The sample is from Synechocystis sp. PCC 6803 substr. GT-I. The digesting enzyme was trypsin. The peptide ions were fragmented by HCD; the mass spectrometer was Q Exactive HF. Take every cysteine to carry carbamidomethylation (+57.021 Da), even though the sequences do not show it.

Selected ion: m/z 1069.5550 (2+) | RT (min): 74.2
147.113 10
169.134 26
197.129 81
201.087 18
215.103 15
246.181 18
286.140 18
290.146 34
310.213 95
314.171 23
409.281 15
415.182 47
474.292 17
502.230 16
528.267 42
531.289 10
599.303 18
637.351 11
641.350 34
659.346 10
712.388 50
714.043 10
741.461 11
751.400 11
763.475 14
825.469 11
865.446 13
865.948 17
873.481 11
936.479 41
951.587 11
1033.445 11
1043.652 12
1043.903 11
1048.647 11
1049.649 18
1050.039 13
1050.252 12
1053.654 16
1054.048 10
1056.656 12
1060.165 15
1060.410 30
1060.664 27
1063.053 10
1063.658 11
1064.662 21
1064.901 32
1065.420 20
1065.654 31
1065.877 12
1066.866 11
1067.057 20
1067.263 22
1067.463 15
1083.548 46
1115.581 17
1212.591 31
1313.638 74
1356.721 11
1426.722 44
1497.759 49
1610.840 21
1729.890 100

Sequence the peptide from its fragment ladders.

From precursor m/z 1069.5550 and charge 2+, the neutral mass comes to 2137.095 Da.

Stepping through the y ions from the C-terminus, beginning from water plus a proton (19.018):
y1 147.113: +128.095 = K
y2 246.181: +99.068 = V
y4 474.292: +228.111 = perhaps D + L/I, or E + V, or M + P (order unknown)
y5 637.351: +163.059 = Y
y6 751.400: +114.049 = N
y8 936.479: +185.079 = perhaps A + N, or G + Q (order unknown)
y9 1083.548: +147.069 = F
y10 1212.591: +129.043 = E
y11 1313.638: +101.047 = T
y12 1426.722: +113.084 = L/I
y13 1497.759: +71.037 = A
y14 1610.840: +113.081 = L/I
Difference between MH+ and the last y ion: 527.26 = an unassigned stretch

b-ion ladder, read starting at the N-terminus, from a single proton (1.007):
b2 215.103: +214.096 = perhaps D + V (order unknown)
b3 286.140: +71.037 = A
b4 415.182: +129.042 = E
b5 528.267: +113.085 = L/I
b6 641.350: +113.083 = L/I
b7 712.388: +71.038 = A
b8 825.469: +113.081 = L/I

Together the steps give [gap 214.096]AELLALTEF[gap 185.079]NY[gap 228.111]VK, with each open stretch written as its mass. L is written for L/I.

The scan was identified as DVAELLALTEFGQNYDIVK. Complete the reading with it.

214.096: DV, 214.095 by calculation
185.079: GQ, 185.080 by calculation
228.111: DI, 228.111 by calculation
Total: 2137.094 Da calculated, 2137.095 Da from the precursor.

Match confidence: 0.99
Fragment assignments:
ion	m/z
y1+	147.113
b2+	215.103
y2+	246.181
b3+	286.140
int AEL	314.171
b4+	415.182
y4+	474.292
b5+	528.267
y5+	637.351
b6+	641.350
b7+	712.388
y6+	751.400
b8+	825.469
y8+	936.479
y9+	1083.548
y10+	1212.591
y11+	1313.638
y12+	1426.722
y13+	1497.759
y14+	1610.840